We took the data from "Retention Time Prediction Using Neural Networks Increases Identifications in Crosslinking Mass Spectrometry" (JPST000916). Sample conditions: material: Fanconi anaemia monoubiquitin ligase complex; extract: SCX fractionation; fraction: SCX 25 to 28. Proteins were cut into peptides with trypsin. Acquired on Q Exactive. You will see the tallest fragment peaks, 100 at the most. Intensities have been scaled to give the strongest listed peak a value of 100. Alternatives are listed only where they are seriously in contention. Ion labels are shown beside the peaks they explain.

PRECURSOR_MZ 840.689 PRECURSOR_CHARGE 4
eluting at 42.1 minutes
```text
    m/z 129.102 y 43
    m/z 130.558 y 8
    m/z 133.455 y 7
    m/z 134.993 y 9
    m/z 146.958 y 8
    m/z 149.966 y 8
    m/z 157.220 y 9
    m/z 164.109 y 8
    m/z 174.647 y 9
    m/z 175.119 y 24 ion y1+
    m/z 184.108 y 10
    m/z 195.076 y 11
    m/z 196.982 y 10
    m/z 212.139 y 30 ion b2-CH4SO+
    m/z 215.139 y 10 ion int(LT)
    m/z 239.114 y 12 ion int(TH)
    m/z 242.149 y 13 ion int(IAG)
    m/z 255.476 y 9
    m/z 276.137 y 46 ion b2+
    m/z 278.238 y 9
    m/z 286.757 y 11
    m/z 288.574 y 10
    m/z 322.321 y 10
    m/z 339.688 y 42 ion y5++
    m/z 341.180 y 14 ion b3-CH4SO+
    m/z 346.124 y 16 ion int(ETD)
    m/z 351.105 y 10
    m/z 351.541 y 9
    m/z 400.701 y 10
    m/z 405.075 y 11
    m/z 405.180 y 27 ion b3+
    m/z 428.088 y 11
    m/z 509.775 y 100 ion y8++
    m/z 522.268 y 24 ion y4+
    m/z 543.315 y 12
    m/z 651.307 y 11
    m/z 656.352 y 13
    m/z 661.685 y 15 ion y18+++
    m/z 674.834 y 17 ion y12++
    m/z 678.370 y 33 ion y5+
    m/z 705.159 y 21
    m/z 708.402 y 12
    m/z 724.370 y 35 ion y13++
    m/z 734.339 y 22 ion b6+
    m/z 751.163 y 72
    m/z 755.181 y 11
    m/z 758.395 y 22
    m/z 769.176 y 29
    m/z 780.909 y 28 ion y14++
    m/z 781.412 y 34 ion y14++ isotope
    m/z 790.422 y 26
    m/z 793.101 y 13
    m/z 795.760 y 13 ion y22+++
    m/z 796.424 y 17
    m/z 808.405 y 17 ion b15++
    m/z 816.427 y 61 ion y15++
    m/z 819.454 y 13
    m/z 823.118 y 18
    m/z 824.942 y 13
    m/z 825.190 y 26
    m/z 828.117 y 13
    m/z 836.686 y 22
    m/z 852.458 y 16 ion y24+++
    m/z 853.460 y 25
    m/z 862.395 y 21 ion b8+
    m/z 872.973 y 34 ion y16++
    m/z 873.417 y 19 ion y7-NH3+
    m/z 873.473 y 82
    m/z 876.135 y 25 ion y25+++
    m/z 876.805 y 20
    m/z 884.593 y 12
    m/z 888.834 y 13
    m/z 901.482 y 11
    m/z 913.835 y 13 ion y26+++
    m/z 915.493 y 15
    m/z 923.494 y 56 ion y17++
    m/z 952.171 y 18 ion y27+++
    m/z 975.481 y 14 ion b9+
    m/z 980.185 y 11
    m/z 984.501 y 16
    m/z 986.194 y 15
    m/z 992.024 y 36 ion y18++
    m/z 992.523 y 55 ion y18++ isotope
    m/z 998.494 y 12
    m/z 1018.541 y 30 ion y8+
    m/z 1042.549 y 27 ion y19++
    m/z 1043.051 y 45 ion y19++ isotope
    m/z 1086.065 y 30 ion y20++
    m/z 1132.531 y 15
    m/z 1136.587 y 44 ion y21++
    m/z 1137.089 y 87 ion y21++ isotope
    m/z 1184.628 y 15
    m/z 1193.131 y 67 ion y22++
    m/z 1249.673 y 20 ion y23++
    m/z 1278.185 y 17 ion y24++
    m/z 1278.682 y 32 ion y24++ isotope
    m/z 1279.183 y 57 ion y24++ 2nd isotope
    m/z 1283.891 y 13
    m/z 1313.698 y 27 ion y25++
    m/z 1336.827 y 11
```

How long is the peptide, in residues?
31 residues long.

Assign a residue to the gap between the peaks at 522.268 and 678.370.
The gap amounts to 156.102; the matching residue is arginine (R) at residue mass 156.101.

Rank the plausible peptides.
M(ox)KETDIAGILTSTHTIALVGASDKPDRPSYR - near certain, 99%

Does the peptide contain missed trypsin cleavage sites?
1: after K2.